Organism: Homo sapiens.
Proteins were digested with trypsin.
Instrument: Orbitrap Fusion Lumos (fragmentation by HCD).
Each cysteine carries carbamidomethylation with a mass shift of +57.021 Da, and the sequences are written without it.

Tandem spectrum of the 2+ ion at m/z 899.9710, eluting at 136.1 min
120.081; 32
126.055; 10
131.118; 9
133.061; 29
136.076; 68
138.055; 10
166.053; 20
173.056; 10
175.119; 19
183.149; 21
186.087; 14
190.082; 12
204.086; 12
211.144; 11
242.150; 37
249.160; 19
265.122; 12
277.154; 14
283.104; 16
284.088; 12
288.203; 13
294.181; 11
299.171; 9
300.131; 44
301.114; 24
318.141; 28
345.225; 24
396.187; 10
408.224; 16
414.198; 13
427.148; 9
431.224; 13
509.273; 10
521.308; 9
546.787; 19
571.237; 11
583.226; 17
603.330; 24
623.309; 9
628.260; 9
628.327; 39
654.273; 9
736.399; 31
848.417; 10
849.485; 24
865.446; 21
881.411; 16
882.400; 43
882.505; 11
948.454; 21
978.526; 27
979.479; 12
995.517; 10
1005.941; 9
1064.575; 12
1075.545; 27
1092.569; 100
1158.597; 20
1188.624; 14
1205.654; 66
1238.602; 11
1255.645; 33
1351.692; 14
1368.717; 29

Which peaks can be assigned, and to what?
133.061: y1 +N, 190.082: y2 +G, 318.141: y3 +Q, 431.224: y4 +L, 211.144: b2 +IP, 521.308: b5 +PVN, 736.399: b7 +TN, 849.485: b8 +L, 978.526: b9 +E, 1092.569: b10 +N, 1205.654: b11 +L, 1368.717: b12 +Y, 173.056: y2-NH3, 300.131: y3-H2O, 301.114: y3-NH3, 414.198: y4-NH3, 1075.545: b10-NH3, 1188.624: b11-NH3, 1351.692: b12-NH3, 183.149: a2, 1064.575: a10, 186.087: internal QG, 242.150: internal LQ, 249.160: internal LY-CO, 277.154: internal LY, 294.181: internal PPV, 299.171: internal LQG, 408.224: internal PPVN, 509.273: internal PPVNT, 136.076: imm(Y)

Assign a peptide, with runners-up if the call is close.
IPPVNTNLENLYLQGN (0.99)

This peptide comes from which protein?
Fibromodulin (FMOD, Q06828), residues 308 to 323.